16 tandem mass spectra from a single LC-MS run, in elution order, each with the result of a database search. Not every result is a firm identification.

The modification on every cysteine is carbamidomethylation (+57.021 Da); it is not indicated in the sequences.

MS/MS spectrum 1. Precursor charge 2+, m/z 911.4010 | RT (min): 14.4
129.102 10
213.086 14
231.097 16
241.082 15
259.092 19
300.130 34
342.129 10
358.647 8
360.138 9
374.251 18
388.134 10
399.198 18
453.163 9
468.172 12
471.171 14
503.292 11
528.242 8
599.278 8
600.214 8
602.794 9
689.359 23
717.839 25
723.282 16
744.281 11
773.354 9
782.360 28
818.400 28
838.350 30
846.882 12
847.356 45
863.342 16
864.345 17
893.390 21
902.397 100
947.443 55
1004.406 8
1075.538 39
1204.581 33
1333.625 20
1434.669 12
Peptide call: EEETEEKEEGEEARK
Confidence in the match: 0.99
Modifications: none
Chemical formula: C72H116N20O35
Monoisotopic mass: 1820.7912 Da
Explained intensity: 70%
Backbone bonds with an ion: 12 of 14
Assignments: 129.102 y1-H2O; 231.097 a2; 241.082 b2-H2O; 259.092 b2; 360.138 a3; 374.251 y3; 388.134 b3; 471.171 b4-H2O; 503.292 y4; 600.214 b5-H2O; 602.794 y10²⁺; 689.359 y6; 717.839 y12²⁺; 773.354 y13-H2O²⁺; 782.360 y13²⁺; 818.400 y7; 838.350 b14²⁺; 846.882 y14²⁺; 902.397 prec-H2O²⁺; 947.443 y8; 1004.406 b8; 1075.538 y9; 1204.581 y10; 1333.625 y11; 1434.669 y12

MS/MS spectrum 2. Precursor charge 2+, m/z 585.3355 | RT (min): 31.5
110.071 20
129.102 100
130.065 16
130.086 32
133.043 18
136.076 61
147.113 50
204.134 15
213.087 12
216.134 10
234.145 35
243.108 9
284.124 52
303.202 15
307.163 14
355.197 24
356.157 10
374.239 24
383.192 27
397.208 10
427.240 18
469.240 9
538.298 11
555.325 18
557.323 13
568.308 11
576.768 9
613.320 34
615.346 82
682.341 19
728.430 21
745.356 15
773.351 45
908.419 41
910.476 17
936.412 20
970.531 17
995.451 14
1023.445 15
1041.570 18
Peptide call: KANQLPSGNLK
Confidence in the match: 0.99
Modifications: none
Chemical formula: C50H88N16O16
Monoisotopic mass: 1168.6564 Da
Explained intensity: 43%
Backbone bonds with an ion: 7 of 10
Assignments: 129.102 y1-H2O; 130.086 y1-NH3; 147.113 y1; 355.197 int. LPSG; 356.157 int. PSGN; 374.239 y3; 469.240 int. PSGNL; 538.298 b5-NH3; 555.325 b5; 615.346 y6; 728.430 y7; 910.476 b9; 970.531 y9; 1041.570 y10
Probable co-eluting peptide: RAQAWCYSK [z=2] - 234.145 y2; 397.208 y3; 427.240 b4; 613.320 b5; 773.351 b6; 936.412 b7; 1023.445 b8

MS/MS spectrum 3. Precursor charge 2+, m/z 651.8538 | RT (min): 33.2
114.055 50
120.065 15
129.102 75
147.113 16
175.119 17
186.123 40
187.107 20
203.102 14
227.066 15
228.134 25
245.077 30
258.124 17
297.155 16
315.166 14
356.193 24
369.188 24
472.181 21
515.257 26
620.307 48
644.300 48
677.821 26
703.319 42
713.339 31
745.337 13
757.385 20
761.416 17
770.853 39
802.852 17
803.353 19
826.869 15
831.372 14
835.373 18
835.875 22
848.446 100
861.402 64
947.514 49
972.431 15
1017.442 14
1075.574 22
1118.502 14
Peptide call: LNQVSSEIREK
Confidence in the match: 0.99
Modifications: none
Chemical formula: C54H95N17O20
Monoisotopic mass: 1301.6939 Da
Explained intensity: 32%
Backbone bonds with an ion: 5 of 10
From protein: Very-long-chain 3-oxoacyl-CoA reductase (HSD17B12, F6RBM0)
Protein's organism: Bos taurus
Assignments: 129.102 y1-H2O; 147.113 y1; 228.134 b2; 297.155 int. QVS-H2O; 315.166 int. QVS; 356.193 b3; 761.416 y6; 848.446 y7; 947.514 y8; 1075.574 y9

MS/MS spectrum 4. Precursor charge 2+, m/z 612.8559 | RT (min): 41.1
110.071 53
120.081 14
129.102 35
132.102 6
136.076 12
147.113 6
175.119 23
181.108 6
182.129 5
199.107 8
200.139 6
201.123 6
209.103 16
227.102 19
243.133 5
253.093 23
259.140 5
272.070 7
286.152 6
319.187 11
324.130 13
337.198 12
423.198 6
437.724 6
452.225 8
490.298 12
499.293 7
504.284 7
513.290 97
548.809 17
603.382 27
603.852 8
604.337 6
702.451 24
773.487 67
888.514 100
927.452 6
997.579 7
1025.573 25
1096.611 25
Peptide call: KAHDAVLTLTR
Confidence in the match: 0.99
Modifications: none
Chemical formula: C53H93N17O16
Monoisotopic mass: 1223.6986 Da
Explained intensity: 80%
Backbone bonds with an ion: 8 of 10
From protein: Retinal guanylyl cyclase 1 (GUCY2D, P55203)
Protein's organism: Bos taurus
Assignments: 110.071 immonium H; 175.119 y1; 181.108 int. AH-CO; 182.129 b2-H2O; 200.139 b2; 209.103 int. AH; 253.093 int. HD; 259.140 y2-NH3; 319.187 b3-H2O; 324.130 int. AHD; 337.198 b3; 423.198 int. HDAV; 452.225 b4; 490.298 y4; 504.284 y9-H2O²⁺; 513.290 y9²⁺; 548.809 y10²⁺; 603.382 y5; 603.852 prec-H2O²⁺; 604.337 prec-NH3²⁺; 702.451 y6; 773.487 y7; 888.514 y8; 1025.573 y9; 1096.611 y10

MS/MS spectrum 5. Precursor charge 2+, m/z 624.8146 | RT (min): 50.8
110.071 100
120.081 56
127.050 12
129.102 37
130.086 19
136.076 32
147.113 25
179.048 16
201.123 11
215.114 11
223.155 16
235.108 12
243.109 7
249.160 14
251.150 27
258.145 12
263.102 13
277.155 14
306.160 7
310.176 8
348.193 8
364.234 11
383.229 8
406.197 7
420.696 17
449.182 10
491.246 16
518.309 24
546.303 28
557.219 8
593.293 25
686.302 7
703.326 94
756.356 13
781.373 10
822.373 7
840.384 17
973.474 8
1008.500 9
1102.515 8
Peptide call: [-17.0265]-QAILHPDTNEK
Confidence in the match: 0.99
Modifications: cyclisation to pyroglutamate on the N-terminus
Chemical formula: C54H85N15O19
Monoisotopic mass: 1247.6146 Da
Explained intensity: 61%
Backbone bonds with an ion: 5 of 10
From protein: Sidoreflexin (SFXN5, A0A3Q1MSZ0)
Protein's organism: Bos taurus
Assignments: 110.071 immonium H; 129.102 y1-H2O; 130.086 y1-NH3; 147.113 y1; 223.155 int. LH-CO; 251.150 int. LH; 258.145 y2-H2O; 364.234 int. ILH; 420.696 y7²⁺; 491.246 y4; 518.309 a5; 546.303 b5; 557.219 int. PDTNE; 686.302 y6-NH3; 703.326 y6; 822.373 y7-H2O; 840.384 y7; 973.474 b9; 1102.515 b10

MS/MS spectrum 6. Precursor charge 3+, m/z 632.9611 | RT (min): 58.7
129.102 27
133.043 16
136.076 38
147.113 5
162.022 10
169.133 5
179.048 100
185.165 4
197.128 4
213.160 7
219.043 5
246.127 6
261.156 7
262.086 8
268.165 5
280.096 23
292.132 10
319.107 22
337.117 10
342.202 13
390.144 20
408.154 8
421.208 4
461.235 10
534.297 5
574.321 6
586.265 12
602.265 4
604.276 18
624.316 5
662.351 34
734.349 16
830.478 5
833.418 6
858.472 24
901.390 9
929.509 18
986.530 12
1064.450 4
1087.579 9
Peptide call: VDKNDEAEYVCIAENK
Confidence in the match: 0.90
Modifications: only the fixed ones
Chemical formula: C79H125N21O31S
Monoisotopic mass: 1895.8571 Da
Explained intensity: 26%
Backbone bonds with an ion: 7 of 15
From protein: Neural cell adhesion molecule 1 (NCAM1, P31836)
Protein's organism: Bos taurus
Assignments: 129.102 y1-H2O; 133.043 immonium C(cam); 136.076 immonium Y; 147.113 y1; 261.156 y2; 461.235 y4; 574.321 y5; 734.349 y6; 833.418 y7; 901.390 b8; 1064.450 b9

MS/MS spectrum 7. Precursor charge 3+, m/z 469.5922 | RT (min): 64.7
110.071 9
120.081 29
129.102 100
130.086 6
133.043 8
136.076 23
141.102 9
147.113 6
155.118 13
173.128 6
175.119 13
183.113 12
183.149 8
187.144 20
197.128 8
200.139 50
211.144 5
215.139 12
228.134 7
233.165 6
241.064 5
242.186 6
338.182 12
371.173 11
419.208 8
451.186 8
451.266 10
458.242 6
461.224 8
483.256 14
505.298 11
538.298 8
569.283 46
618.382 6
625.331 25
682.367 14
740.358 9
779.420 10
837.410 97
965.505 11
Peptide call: NLTLKPDSSLYR
Confidence in the match: 0.99
Modifications: none
Chemical formula: C62H103N17O20
Monoisotopic mass: 1405.7565 Da
Explained intensity: 49%
Backbone bonds with an ion: 9 of 11
From protein: Regulator of G-protein signaling 9 (RGS9, O46469)
Protein's organism: Bos taurus
Assignments: 136.076 immonium Y; 175.119 y1; 187.144 int. LT-CO; 197.128 int. LT-H2O; 200.139 a2; 215.139 int. LT; 228.134 b2; 242.186 int. LK; 338.182 y2; 419.208 y7²⁺; 451.266 y3; 483.256 y8²⁺; 538.298 y4; 625.331 y5; 740.358 y6; 837.410 y7; 965.505 y8

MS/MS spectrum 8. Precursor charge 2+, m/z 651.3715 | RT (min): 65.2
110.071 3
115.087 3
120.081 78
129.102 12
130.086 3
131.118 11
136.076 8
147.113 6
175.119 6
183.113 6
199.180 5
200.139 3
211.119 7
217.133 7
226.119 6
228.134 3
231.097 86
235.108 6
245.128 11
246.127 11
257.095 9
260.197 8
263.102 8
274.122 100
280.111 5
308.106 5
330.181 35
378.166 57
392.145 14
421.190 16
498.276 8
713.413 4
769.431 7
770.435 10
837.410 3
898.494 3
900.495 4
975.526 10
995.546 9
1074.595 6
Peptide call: ARVPSEFLVQR
Confidence in the match: 0.90
Modifications: none
Chemical formula: C58H96N18O16
Monoisotopic mass: 1300.7252 Da
Explained intensity: 18%
Backbone bonds with an ion: 4 of 10
From protein: Mannosyl-oligosaccharide glucosidase (MOGS, A0A3Q1M9D9)
Protein's organism: Bos taurus
Assignments: 120.081 immonium F; 175.119 y1; 211.119 b2-NH3; 900.495 b8; 975.526 y8; 1074.595 y9

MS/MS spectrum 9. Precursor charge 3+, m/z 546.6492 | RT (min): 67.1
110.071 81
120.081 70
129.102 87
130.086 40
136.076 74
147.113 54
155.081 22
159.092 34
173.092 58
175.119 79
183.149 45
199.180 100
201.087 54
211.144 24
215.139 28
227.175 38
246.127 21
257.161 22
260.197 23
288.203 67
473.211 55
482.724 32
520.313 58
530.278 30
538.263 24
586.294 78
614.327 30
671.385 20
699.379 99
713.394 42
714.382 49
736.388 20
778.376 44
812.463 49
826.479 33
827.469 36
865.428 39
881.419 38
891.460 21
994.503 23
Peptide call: RNSDLLLLVDSHKK
Confidence in the match: 0.99
Modifications: none
Chemical formula: C71H124N22O22
Monoisotopic mass: 1636.9261 Da
Explained intensity: 36%
Backbone bonds with an ion: 7 of 13
From protein: Protein GOLM2 (GOLM2, A2VE10)
Protein's organism: Bos taurus
Assignments: 110.071 immonium H; 129.102 y1-H2O; 130.086 y1-NH3; 147.113 y1; 473.211 b4; 586.294 b5; 614.327 y5; 671.385 a6; 699.379 b6; 713.394 y6; 812.463 b7; 826.479 y7

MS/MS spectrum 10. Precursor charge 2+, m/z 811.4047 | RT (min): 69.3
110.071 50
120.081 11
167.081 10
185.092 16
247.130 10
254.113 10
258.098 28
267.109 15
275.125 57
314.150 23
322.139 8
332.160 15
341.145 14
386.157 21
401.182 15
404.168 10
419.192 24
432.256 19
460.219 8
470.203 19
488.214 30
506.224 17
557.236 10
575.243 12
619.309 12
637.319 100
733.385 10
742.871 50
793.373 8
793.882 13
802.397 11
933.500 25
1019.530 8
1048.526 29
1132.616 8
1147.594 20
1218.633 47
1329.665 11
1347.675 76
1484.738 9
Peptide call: HHEAVDSIVSDISGR
Confidence in the match: 0.90
Modifications: none
Chemical formula: C67H108N22O25
Monoisotopic mass: 1620.7856 Da
Explained intensity: 53%
Backbone bonds with an ion: 8 of 14
Assignments: 110.071 immonium H; 247.130 a2; 267.109 int. HE; 275.125 b2; 386.157 b3-H2O; 404.168 b3; 432.256 y4; 733.385 y7; 742.871 y14²⁺; 802.397 prec-H2O²⁺; 933.500 y9; 1048.526 y10; 1147.594 y11; 1218.633 y12; 1329.665 y13-H2O; 1347.675 y13; 1484.738 y14

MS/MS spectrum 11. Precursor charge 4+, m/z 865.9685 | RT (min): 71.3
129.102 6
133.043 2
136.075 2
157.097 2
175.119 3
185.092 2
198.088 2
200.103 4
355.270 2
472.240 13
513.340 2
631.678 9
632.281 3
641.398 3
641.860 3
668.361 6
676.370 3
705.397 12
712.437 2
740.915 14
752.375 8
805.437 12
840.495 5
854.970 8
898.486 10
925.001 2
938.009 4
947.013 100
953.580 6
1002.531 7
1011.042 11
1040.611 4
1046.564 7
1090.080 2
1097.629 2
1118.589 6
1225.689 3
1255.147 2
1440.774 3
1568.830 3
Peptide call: KILSAQAQLSGQGSAQPSVEAPATPRPTATQLTR
Confidence in the match: 0.99
Modifications: none
Chemical formula: C147H250N46O50
Monoisotopic mass: 3459.8434 Da
Explained intensity: 85%
Backbone bonds with an ion: 19 of 33
From protein: Mitochondrial glutamate carrier 1 (SLC25A22, Q08DK4)
Protein's organism: Bos taurus
Assignments: 157.097 int. PS-CO; 175.119 y1; 185.092 int. PS; 200.103 int. AQ; 355.270 b3; 513.340 b5; 631.678 y18³⁺; 641.398 b6; 641.860 b13²⁺; 676.370 b14-H2O²⁺; 705.397 y13²⁺; 712.437 b7; 740.915 y14²⁺; 805.437 y15²⁺; 840.495 b8; 854.970 y16²⁺; 898.486 y17²⁺; 938.009 y18-H2O²⁺; 947.013 y18²⁺; 953.580 b9; 1002.531 y19-NH3²⁺; 1011.042 y19²⁺; 1040.611 b10; 1046.564 y20²⁺; 1090.080 y21²⁺; 1097.629 b11; 1118.589 y22²⁺; 1225.689 b12; 1440.774 b15; 1568.830 b16

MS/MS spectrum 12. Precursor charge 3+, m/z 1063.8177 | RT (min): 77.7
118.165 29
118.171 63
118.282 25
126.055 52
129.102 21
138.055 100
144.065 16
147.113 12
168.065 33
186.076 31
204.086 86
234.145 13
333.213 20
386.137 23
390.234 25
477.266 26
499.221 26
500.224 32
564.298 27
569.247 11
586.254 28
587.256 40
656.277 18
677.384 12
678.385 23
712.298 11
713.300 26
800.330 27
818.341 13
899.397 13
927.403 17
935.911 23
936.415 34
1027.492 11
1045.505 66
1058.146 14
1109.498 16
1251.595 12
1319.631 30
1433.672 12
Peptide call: QFRNCMVTTLCCGKNPLGDDEASTTVSK
Confidence in the match: 0.90
Modifications: only the fixed ones
Chemical formula: C129H213N39O47S4
Monoisotopic mass: 3188.4359 Da
Explained intensity: 20%
Backbone bonds with an ion: 8 of 27
From protein: Rhodopsin (RHO, P02699)
Protein's organism: Bos taurus
Assignments: 129.102 y1-H2O; 147.113 y1; 234.145 y2; 333.213 y3; 927.403 b15-NH3²⁺; 935.911 b15²⁺; 936.415 b7; 1058.146 prec-NH3³⁺; 1109.498 y11; 1251.595 b10; 1319.631 y13; 1433.672 y14

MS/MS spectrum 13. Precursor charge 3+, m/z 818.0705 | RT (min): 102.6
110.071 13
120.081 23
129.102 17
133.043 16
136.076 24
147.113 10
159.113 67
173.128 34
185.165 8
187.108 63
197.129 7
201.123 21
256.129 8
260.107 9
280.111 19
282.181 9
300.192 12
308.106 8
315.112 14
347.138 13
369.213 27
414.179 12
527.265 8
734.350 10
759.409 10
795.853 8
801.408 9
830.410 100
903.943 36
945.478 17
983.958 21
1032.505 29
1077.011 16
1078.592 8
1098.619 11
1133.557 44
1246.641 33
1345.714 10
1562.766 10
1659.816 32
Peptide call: SVLSVCFPGCVLTSGEAEQQRK
Confidence in the match: 0.99
Modifications: only the fixed ones
Chemical formula: C103H170N30O35S2
Monoisotopic mass: 2451.1886 Da
Explained intensity: 88%
Backbone bonds with an ion: 13 of 21
From protein: G protein subunit alpha 13 (GNA13, G5E6P3)
Protein's organism: Bos taurus
Assignments: 120.081 immonium F; 129.102 y1-H2O; 133.043 immonium C(cam); 147.113 y1; 159.113 a2; 173.128 int. LS-CO; 187.108 b2; 201.123 int. LS; 260.107 int. VC; 280.111 int. CF-CO; 282.181 b3-H2O; 300.192 b3; 308.106 int. CF; 315.112 int. PGC; 347.138 int. SVC; 369.213 b4-H2O; 414.179 int. PGCV; 527.265 int. PGCVL; 759.409 y6; 830.410 y15²⁺; 903.943 y16²⁺; 945.478 y8; 983.958 y17²⁺; 1032.505 y9; 1077.011 y19²⁺; 1133.557 y10; 1246.641 y11; 1345.714 y12; 1562.766 y14; 1659.816 y15

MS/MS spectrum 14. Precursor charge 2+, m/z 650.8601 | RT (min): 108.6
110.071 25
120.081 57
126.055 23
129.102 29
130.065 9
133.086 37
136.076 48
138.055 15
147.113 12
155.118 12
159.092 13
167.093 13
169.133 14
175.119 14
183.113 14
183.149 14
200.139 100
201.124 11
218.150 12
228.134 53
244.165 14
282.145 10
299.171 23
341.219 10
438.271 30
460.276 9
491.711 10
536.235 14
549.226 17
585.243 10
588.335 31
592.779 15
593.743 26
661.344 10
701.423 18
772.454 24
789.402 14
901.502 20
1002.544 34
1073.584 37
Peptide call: NLATEALGALEAK
Confidence in the match: 0.99
Modifications: none
Chemical formula: C56H97N15O20
Monoisotopic mass: 1299.7034 Da
Explained intensity: 47%
Backbone bonds with an ion: 9 of 12
Assignments: 129.102 y1-H2O; 147.113 y1; 200.139 a2; 201.124 y2-NH3; 218.150 y2; 228.134 b2; 282.145 b3-NH3; 299.171 b3; 460.276 y4; 588.335 y6; 701.423 y7; 772.454 y8; 901.502 y9; 1002.544 y10; 1073.584 y11

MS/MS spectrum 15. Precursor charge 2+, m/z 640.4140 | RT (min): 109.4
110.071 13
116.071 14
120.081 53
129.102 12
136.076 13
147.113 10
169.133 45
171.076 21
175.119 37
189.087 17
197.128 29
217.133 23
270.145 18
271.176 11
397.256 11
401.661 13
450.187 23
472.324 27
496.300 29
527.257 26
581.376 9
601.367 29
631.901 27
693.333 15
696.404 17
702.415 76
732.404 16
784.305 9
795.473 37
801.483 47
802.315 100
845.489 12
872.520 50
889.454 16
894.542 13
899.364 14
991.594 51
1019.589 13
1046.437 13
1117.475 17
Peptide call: RASLLPLQLLR
Confidence in the match: 0.60
Assignments: 175.119 y1; 271.176 b5²⁺; 631.901 prec-NH3²⁺

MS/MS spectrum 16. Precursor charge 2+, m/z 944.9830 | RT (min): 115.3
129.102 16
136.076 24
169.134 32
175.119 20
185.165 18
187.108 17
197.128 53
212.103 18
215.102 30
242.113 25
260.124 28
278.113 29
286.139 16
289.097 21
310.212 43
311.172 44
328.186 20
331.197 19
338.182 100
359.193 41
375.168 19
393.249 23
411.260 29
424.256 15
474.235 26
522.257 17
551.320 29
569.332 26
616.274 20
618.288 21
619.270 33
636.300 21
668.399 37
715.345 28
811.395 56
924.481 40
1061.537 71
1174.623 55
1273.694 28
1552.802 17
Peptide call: DVICQVLHLGTVTDYR
Confidence in the match: 0.99
Modifications: only the fixed ones
Chemical formula: C82H133N23O26S
Monoisotopic mass: 1887.9513 Da
Explained intensity: 48%
Backbone bonds with an ion: 9 of 15
From protein: CD200 molecule (CD200, F6RWN3)
Protein's organism: Bos taurus
Assignments: 136.076 immonium Y; 175.119 y1; 187.108 a2; 215.102 b2; 289.097 int. CQ; 328.186 b3; 338.182 y2; 359.193 int. GTVT; 616.274 b5; 636.300 y5-NH3; 715.345 b6; 811.395 y7; 924.481 y8; 1061.537 y9; 1174.623 y10; 1273.694 y11

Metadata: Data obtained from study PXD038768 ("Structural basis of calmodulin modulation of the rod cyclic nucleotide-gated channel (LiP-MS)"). Taxonomy: Bos taurus. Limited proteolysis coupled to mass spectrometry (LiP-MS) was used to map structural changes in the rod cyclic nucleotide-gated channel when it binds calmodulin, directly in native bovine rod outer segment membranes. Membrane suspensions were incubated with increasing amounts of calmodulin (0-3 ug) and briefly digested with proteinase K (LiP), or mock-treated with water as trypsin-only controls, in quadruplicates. Recorded for this sample: material: rod outer segment membranes. The protein sample was treated with trypsin for digestion. For these measurements the instrument was Orbitrap Exploris 480 and fragmentation was done by HCD.